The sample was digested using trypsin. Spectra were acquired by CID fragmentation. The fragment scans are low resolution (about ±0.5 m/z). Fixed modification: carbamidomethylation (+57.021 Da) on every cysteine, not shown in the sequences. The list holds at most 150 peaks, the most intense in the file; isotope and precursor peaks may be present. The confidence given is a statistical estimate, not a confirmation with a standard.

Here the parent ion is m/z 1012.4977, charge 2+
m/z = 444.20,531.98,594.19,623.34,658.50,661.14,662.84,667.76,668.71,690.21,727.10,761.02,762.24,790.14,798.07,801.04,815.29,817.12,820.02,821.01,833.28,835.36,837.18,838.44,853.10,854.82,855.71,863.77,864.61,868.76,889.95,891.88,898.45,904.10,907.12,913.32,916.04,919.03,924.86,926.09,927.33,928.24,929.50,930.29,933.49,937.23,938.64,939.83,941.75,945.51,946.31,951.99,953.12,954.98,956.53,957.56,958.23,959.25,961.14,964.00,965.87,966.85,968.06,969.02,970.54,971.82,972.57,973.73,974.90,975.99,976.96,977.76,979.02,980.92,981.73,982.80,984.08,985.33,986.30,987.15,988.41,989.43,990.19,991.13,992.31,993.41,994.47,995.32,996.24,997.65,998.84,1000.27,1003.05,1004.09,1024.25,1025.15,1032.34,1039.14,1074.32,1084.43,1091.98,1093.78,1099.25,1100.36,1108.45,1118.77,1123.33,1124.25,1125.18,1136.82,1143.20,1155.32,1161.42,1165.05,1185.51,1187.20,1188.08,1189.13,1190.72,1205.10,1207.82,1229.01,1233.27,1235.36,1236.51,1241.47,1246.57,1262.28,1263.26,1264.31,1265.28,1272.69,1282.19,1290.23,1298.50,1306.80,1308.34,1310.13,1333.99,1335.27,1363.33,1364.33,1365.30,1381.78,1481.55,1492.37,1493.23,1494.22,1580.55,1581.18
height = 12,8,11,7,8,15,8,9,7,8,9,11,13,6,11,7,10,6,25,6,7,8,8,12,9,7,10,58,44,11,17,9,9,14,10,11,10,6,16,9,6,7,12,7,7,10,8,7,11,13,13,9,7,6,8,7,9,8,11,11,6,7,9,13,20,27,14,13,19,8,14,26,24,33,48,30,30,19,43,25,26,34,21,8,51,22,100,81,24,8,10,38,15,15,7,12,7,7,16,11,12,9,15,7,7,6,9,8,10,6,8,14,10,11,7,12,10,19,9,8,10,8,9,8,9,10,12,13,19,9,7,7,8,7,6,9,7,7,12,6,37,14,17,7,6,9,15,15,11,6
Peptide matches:
1. [Gln->pyro-Glu]-QSVPHETYVYFMDLLAK (99%)
Modifications: cyclisation to pyroglutamate on the N-terminus
Calculated monoisotopic mass: 2022.9761 Da
Precursor neutral mass: 2022.981 Da
Stretches of unproven order: Q1-V3, P4-E6, Y8-V9, Y10-F11, M12-D13, L14-K17
Peak annotations: [(444.20, "y4+"), (661.14, "b6+"), (690.21, "y6+"), (762.24, "b7+"), (863.77, "y14++"), (1000.27, "y8+"), (1580.55, "b13+")]